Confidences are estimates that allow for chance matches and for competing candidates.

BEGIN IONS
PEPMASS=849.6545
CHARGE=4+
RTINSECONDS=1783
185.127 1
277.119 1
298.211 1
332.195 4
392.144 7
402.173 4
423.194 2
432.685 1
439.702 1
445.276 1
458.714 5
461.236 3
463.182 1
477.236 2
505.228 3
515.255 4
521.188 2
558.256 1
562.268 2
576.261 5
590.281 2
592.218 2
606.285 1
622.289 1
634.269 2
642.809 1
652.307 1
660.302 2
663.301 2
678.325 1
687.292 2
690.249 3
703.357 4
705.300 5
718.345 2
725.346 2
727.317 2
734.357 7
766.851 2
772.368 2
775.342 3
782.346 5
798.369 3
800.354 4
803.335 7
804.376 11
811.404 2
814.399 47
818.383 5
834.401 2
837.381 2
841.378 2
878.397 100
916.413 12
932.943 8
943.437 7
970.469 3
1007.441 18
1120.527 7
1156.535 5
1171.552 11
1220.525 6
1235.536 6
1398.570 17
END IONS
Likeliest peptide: ANHDDHLIIVGDAAGHIDPLTGEGIHTAM(+15.99)M(+15.99)GGK [90%]
Modified residues: oxidation on M29 and oxidation on M30; Chemical formula: C143H227N43O49S2; Error: -4.3 ppm; Intensity explained: 16%; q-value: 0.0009; Observed mass: 3394.589 Da; Order not fixed by the main ion series: A1-H6, V10-D18, P19-T21, G22-I25, T27-K33
Peak identities:
ion	m/z
b7^2	402.173
y8^2	432.685
b8^2	458.714
b9^2	515.255
b18^3	622.289
b6	690.249
y7	727.317
a7	775.342
b7	803.335
b8	916.413
b18^2	932.943
y10-64	970.469
y12-64	1156.535
y12	1220.525

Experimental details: The sample under study is from Polytomella sp. SAG 198.80. Conditions of this sample: strain: SAG 198.80; material: cells; medium: HAP medium with acetate (1 gC/L); time: exponential growth phase. Enzymatic digestion was performed using trypsin. Tandem mass spectra were obtained on Q Exactive HF.